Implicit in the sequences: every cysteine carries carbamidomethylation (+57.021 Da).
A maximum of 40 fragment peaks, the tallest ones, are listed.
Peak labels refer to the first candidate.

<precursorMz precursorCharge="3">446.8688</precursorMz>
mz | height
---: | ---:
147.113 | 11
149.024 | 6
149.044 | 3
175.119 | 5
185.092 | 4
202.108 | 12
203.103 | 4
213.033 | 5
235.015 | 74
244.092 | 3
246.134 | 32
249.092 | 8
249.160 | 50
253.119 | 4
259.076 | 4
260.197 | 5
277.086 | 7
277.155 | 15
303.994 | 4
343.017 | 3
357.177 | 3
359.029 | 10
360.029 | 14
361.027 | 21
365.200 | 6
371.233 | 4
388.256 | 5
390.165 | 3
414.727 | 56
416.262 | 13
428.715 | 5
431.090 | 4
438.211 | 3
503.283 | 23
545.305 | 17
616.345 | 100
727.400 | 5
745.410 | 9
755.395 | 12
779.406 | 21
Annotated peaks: y1+ 175.119, b2+ 277.155, a2+ 249.160
Proposed peptide: IYAM[+15.9949]HWGSDSR [uncertain]
Neutral mass: 1337.585 Da

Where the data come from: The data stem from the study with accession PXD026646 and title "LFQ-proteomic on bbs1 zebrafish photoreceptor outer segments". The sample comes from Danio rerio. Conditions of this sample: material: photoreceptor outer segments (retina); genotype: bbs1 knockout; time: adult, 5 months; extract: sucrose gradient enriched outer segments. The peptides come from proteins digested with trypsin. Fragmentation was carried out by HCD, with Q Exactive HF as the instrument.